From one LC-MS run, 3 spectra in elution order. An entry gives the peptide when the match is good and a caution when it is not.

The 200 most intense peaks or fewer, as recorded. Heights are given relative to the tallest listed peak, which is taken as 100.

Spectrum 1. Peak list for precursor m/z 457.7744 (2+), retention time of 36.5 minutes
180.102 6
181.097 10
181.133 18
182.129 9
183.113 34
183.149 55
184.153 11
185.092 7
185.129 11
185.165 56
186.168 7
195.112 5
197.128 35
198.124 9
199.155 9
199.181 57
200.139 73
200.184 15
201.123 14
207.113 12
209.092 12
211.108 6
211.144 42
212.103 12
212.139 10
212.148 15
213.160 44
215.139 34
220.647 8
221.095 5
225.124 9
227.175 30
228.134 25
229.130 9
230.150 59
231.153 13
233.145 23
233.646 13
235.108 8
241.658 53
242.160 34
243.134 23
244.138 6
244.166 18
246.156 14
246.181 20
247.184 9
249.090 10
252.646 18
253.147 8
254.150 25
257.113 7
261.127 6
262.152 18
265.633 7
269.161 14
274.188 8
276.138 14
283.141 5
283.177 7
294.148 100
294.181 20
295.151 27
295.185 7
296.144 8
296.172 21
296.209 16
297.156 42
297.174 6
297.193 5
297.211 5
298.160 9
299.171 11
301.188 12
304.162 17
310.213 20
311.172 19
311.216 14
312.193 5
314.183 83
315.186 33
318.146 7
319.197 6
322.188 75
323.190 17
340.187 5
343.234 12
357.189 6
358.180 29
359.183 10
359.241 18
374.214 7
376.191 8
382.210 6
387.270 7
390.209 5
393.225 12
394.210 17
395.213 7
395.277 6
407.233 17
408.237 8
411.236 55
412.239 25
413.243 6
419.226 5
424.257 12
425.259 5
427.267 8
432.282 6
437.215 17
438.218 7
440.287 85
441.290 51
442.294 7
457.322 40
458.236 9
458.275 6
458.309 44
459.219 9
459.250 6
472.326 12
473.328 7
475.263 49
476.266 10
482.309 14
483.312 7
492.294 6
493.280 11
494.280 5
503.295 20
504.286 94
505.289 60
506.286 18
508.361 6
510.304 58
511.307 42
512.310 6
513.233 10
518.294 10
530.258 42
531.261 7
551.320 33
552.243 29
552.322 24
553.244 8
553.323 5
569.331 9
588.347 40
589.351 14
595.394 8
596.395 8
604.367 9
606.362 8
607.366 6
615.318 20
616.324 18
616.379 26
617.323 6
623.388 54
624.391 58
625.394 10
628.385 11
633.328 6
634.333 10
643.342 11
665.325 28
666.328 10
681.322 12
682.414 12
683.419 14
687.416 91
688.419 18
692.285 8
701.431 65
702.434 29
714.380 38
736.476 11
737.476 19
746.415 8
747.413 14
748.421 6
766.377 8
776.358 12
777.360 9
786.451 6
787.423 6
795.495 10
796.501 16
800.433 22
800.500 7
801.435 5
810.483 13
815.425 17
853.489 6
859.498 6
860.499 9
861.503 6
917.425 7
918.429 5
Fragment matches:
- y6, 687.416
- a2, 200.139
- y5, 616.379
- b2, 228.134
- y4, 503.295
- y2, 262.152
- y6 isotope, 688.419
- b3, 299.171
- y7, 800.500
- b2-17, 211.108
- y3, 390.209
Putative IDs:
- NIALLQSR, fairly high
From protein: Chemotaxis methyl-accepting receptor HlyB-like 4HB MCP domain-containing protein (CT1401, Q8KCL4)
Order taken from the database: S7-R8
Likely co-fragmented peptide: KANPVLLEPIM(+15.99)K, 3+, precursor 456.94. Ions: y2 294.148, b3 314.183, y3 407.233, b4 411.236, y4 504.286, b5 510.304, b6 623.388, y5 633.328, b7 736.476, y6 746.415, y7 859.498

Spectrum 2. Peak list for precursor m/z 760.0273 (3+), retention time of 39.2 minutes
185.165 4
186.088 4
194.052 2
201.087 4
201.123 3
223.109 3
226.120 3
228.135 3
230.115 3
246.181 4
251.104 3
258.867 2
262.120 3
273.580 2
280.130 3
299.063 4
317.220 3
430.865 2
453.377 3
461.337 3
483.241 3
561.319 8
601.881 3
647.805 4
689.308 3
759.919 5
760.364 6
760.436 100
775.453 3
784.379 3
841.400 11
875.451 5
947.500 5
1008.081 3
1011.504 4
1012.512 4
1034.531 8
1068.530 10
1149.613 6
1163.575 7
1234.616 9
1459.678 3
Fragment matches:
- y8, 875.451
- y2, 246.181
- y12-18^2+, 647.805
- y13, 1459.678
- b3, 230.115
Putative IDs:
- SAAEM(+15.99)SLLFDNAHGELDNTVK, low

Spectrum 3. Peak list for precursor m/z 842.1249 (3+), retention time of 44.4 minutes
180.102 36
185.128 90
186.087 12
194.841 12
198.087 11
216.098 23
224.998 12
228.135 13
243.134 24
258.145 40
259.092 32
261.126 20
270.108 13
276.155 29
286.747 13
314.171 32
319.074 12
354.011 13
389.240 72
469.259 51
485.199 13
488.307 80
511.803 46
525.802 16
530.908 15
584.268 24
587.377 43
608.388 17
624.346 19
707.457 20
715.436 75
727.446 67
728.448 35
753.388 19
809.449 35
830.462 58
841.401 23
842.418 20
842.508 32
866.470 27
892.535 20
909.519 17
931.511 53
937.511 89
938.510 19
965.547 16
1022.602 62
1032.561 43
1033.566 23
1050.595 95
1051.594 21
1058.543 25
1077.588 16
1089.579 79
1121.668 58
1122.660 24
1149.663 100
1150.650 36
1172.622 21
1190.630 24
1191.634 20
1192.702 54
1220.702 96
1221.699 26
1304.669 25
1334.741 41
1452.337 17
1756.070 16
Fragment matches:
- b10, 1149.663
- b11, 1220.702
- b9, 1050.595
- b2, 185.128
- b8, 937.511
- y4, 488.307
- y11, 1089.579
- y7, 715.436
- y3, 389.240
- a9, 1022.602
- y8, 830.462
- a10, 1121.668
- a11, 1192.702
- y9, 931.511
- b8^2+, 469.259
- y10, 1032.561
- y5, 587.377
- b12, 1334.741
- y2-18, 258.145
- b7, 809.449
- b3, 314.171
- internal EE, 259.092
- y2, 276.155
- b11 isotope, 1221.699
- y13, 1304.669
- y12, 1190.630
- internal LE, 243.134
- y10 isotope, 1033.566
- internal NT, 216.098
- y12-18, 1172.622
- b9 isotope, 1051.594
- internal PLRQIV, 707.457
- y12 isotope, 1191.634
- b8 isotope, 938.510
- internal PLRQI, 608.388
- a8, 909.519
- b9^2+, 525.802
- internal GAV, 228.135
- internal AN, 186.087
- internal NT-18, 198.087
Putative IDs:
- ALEEPLRQIVANTGTTDGAVVLEK, high
From protein: Chaperonin GroEL (groEL, Q8KF02)
Order taken from the database: A1-L2, E4-R7, G18-A19, E23-K24

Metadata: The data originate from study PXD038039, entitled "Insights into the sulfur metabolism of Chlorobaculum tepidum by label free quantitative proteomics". The origin of the sample is Chlorobaculum tepidum TLS. Experimental condition: material: extracellular sulfur globules; time: 40 hours post incubation. Peptides were produced with trypsin as the protease. Fragmented using HCD.